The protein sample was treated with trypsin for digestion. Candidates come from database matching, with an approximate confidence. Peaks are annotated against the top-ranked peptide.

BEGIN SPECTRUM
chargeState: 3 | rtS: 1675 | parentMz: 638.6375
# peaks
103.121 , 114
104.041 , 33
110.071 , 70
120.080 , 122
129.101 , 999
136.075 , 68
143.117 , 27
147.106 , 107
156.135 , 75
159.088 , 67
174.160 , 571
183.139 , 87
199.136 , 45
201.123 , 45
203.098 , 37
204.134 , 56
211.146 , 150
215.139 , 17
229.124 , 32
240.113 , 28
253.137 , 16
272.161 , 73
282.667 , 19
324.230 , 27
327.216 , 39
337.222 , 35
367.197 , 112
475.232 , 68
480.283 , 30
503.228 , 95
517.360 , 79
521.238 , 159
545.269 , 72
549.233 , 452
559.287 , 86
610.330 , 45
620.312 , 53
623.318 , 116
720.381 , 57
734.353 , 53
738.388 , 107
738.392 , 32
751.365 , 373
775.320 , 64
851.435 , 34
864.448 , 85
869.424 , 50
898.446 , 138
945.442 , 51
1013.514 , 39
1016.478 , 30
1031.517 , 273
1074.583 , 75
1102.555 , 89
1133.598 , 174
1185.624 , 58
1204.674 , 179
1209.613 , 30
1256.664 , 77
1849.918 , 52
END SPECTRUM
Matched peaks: imm(F) (120.080), b5 (610.330), y5 (623.318), b6-H2O (720.381), y6-NH3 (734.353), b6 (738.388), y6 (751.365), b7-H2O (851.435), b7 (869.424), y7 (898.446), b8 (1016.478)
Assignment: EQRPVQMM[Oxidation]FQEATFR (85%); or EQRPVQM[Oxidation]MFQEATFR (5%)
These differ only in where the modification sits.
Precursor error: -0.9 ppm
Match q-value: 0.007
Stretches of unproven order: E1-V5, E11-R15